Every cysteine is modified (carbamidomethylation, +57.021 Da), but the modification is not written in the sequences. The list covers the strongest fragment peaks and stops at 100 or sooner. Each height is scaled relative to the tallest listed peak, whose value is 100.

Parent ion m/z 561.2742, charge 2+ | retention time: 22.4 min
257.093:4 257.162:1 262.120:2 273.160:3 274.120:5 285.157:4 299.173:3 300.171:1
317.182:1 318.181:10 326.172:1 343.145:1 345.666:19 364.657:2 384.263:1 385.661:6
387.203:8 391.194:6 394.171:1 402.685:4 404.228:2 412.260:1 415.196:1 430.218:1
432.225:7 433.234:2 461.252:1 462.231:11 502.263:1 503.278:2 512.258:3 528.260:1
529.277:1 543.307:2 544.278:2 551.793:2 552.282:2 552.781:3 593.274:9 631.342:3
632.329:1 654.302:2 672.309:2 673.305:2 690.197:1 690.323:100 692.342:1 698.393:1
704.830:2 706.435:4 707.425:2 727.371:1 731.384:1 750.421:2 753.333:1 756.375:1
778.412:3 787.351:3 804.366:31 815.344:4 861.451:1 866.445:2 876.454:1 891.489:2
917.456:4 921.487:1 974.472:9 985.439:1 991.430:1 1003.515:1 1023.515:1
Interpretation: FGLNPMASER
Probability: 99%
PTMs: none | Formula: C48H76N14O15S | Theoretical neutral mass: 1120.5335 Da | Precursor mass error: +0.3 ppm | Explained intensity: 67% | Backbone bonds with an ion: 7 of 9 | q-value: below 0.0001 | Precursor neutral mass: 1120.534 Da | Residues whose order the peaks leave open: S8-R10
Fragment ions:
285.157: int(GLN)
300.171: b3-H2O
318.181: b3
343.145: int(NPM)
345.666: y6++
391.194: y3
394.171: y7-NH3++
402.685: y7++
404.228: a4
415.196: b4-NH3
432.225: b4
462.231: y4
529.277: b5
593.274: y5
672.309: y6-H2O
690.323: y6
804.366: y7
917.456: y8
974.472: y9

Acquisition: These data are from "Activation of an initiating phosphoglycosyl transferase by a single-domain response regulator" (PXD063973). The sample is from Myxococcus xanthus DK 1622. Proteolytic enzyme: trypsin. The spectra come from Orbitrap Exploris 480, and fragmentation was by HCD.